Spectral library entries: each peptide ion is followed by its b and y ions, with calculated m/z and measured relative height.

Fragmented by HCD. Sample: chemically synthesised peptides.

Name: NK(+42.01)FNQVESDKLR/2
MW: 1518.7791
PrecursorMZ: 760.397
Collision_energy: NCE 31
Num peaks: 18
175.1190 12 y1
285.1557 100 b2
288.2030 7 y2
387.2007 2 b6^2+
416.2980 17 y3
432.2242 27 b3
531.3250 5 y4
544.7884 4 y9^2+
546.2671 6 b4
674.3256 8 b5
703.3754 22 y11^2+
747.3995 41 y6
773.3940 5 b6
846.4680 34 y7
974.5266 20 y8
1088.5695 68 y9
1235.6378 93 y10
1345.6747 2 b11

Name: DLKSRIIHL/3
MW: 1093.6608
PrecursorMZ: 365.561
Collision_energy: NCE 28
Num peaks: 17
132.1019 22 y1
229.1183 3 b2
269.1608 20 y2
300.6768 5 b5^2+
357.2189 4 b6^2+
369.7347 29 y6^2+
382.2449 3 y3
413.7609 6 b7^2+
433.7822 100 y7^2+
482.2903 22 b8^2+
490.3242 14 y8^2+
600.3464 3 b5
651.4301 2 y5
713.4304 5 b6
738.4621 7 y6
826.5145 9 b7
866.5571 1 y7

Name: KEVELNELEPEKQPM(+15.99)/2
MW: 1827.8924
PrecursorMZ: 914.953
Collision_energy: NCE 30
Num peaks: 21
166.0532 11 y1
258.1448 3 b2
263.1060 100 y2
357.2133 6 b3
391.1646 4 y3
486.2558 5 b4
519.2595 5 y4
599.3399 7 b5
713.3828 3 b6
745.3549 17 y6
783.9041 9 b13^2+
832.4305 3 b14^2+
842.4254 5 b7
874.3975 5 y7
955.5095 9 b8
987.4816 3 y8
1084.5521 22 b9
1230.5671 3 y10
1310.6475 5 b11
1438.7424 4 b12
1566.8010 10 b13

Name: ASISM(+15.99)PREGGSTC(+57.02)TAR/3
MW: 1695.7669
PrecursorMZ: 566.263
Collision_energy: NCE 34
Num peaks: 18
159.0764 7 b2
175.1190 5 y1
347.2037 2 y3
359.1925 1 b4
507.2344 3 y4
545.2533 1 b11^2+
547.7540 1 y10^2+
595.7772 3 b12^2+
596.2804 45 y11^2+
608.2820 2 y5
669.7981 14 y12^2+
695.3141 2 y6
713.3141 100 y13^2+
752.3356 1 y7
769.8561 29 y14^2+
809.3571 3 y8
813.3721 15 y15^2+
938.3996 3 y9

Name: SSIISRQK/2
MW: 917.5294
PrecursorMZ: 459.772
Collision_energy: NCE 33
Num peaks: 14
147.1128 6 y1
175.0713 12 b2
275.1714 1 y2
288.1554 8 b3
316.1979 9 y5^2+
372.7400 14 y6^2+
416.2560 9 y7^2+
431.2725 5 y3
518.3045 71 y4
631.3886 100 y5
644.3726 3 b6
744.4727 25 y6
772.4312 2 b7
831.5047 3 y7

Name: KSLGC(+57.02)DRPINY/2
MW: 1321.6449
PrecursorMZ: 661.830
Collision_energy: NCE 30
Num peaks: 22
182.0812 8 y1
216.1343 23 b2
296.1241 17 y2
329.2183 12 b3
386.2398 5 b4
409.2082 4 y3
457.7293 2 b8^2+
506.2609 13 y4
514.2713 18 b9^2+
546.2704 4 b5
554.2662 5 y9^2+
571.2928 46 b10^2+
597.7822 4 y10^2+
661.2974 24 b6
777.3890 12 y6
817.3985 12 b7
937.4196 15 y7
994.4411 71 y8
1027.5353 7 b9
1107.5251 62 y9
1141.5782 2 b10
1194.5571 100 y10

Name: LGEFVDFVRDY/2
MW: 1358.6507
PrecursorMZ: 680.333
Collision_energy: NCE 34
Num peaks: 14
171.1128 50 b2
182.0812 3 y1
297.1081 3 y2
300.1554 58 b3
447.2238 13 b4
453.2092 22 y3
546.2922 1 b5
552.2776 18 y4
699.3461 62 y5
814.3730 100 y6
913.4414 60 y7
1060.5098 43 y8
1189.5524 8 y9
1246.5739 34 y10

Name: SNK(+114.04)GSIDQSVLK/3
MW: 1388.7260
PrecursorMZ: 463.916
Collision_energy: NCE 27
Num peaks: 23
147.1128 19 y1
202.0822 11 b2
222.6137 2 b3^2+
260.1969 20 y2
287.6816 2 y5^2+
294.6404 3 b5^2+
345.1951 4 y6^2+
359.2653 6 y3
401.7371 4 y7^2+
408.6960 4 b7^2+
444.2201 13 b3
446.2973 26 y4
501.2416 6 b4
574.3559 29 y5
588.2736 27 b5
594.8328 19 y10^2+
651.8542 2 y11^2+
689.3828 100 y6
701.3577 7 b6
802.4669 15 y7
816.3846 3 b7
889.4989 7 y8
946.5204 11 y9